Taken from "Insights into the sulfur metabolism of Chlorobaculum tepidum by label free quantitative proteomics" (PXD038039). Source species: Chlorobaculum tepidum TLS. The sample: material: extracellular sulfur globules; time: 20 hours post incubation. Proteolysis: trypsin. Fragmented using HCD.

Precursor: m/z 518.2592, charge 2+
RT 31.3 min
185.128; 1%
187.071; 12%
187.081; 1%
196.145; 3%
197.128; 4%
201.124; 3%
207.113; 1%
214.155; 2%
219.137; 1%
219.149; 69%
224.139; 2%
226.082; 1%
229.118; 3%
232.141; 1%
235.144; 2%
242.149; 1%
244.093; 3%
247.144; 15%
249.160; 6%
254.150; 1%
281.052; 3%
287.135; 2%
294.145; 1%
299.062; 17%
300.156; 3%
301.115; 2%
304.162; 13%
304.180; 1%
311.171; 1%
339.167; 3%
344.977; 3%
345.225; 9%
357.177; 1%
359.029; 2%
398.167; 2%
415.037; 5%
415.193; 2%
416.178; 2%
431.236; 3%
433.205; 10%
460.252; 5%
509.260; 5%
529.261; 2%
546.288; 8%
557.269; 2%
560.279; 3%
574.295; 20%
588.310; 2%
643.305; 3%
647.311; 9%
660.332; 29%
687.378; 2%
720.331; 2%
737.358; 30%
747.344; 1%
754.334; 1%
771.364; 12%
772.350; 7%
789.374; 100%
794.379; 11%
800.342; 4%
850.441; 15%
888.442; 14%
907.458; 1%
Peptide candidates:
- FVENLEER 99%
Molecular formula: C45H70N12O16
Calculated mass: 1034.5033 Da
Precursor mass error: +0.6 ppm
Bond coverage: 6 of 7
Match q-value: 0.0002
Species: Chlorobaculum tepidum
Assigned peaks: 304.162 is y2 | 433.205 is y3 | 546.288 is y4 | 660.332 is y5 | 789.374 is y6 | 888.442 is y7 | 247.144 is b2 | 287.135 is y2-NH3 | 415.193 is y3-H2O | 416.178 is y3-NH3 | 529.261 is y4-NH3 | 643.305 is y5-NH3 | 771.364 is y6-H2O | 772.350 is y6-NH3 | 219.149 is a2 | 201.124 is internal-VE-CO | 226.082 is internal-EN-H2O | 229.118 is internal-VE | 244.093 is internal-EN | 339.167 is internal-ENL-H2O | 357.177 is internal-ENL